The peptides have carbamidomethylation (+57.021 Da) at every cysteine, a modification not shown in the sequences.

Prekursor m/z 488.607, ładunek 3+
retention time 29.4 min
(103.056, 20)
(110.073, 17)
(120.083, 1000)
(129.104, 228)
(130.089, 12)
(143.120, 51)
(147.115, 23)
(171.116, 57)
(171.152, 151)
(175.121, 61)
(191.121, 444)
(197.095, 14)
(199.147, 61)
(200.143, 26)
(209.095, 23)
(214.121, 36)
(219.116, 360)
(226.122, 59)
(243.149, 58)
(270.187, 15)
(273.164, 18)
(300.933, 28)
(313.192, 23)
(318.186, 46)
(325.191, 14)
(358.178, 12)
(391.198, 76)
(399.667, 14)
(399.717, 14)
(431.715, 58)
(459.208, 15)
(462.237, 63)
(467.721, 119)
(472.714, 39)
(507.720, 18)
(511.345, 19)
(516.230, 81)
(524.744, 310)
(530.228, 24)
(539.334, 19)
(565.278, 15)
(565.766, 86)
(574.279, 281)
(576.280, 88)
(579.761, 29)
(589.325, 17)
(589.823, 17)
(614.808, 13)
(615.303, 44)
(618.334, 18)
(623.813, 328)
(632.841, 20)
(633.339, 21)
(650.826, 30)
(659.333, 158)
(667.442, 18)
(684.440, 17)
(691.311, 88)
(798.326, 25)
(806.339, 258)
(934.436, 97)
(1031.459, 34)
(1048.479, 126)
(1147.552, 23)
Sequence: AKSPDSGHPVELVK
Est. probability: 0.90
Next best: none
Formula: C64H106N18O21
Monoisotopic mass: 1462.7780 Da
Cleavages seen: 4 of 13
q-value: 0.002
Protein: Methionine--tRNA ligase (metS, A0A1D2KGM5)
Organism: Brochothrix thermosphacta
Precursor neutral mass: 1462.799 Da
Peak labels: 110.073 = imm(H); 129.104 = y1-H2O+; 130.089 = y1-NH3+; 147.115 = y1+; 200.143 = b2+; 589.325 = y11++; 589.823 = y11++ 13C; 632.841 = y12++; 633.339 = y12++ 13C; 684.440 = y6+
Further peaks fit a co-eluting peptide: FAVVNKDDNASER/3 at m/z 488.91, with 175.121 = y1+; 219.116 = b2+; 318.186 = b3+; 391.198 = y3+; 462.237 = y4+; 576.280 = y5+; 691.311 = y6+; 806.339 = y7+; 934.436 = y8+; 1048.479 = y9+; 1147.552 = y10+

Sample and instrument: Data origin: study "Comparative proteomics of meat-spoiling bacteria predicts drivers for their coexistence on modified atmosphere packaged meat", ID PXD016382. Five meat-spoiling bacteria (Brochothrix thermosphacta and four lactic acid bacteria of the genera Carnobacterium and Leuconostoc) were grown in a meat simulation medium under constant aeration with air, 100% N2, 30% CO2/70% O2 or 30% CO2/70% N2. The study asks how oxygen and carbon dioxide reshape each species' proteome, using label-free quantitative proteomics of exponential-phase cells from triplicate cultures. Experimental condition: material: bacterial cells; medium: meat simulation medium; time: exponential growth phase. Digestion: trypsin. Note that the data were acquired on Q Exactive HF-X with HCD fragmentation.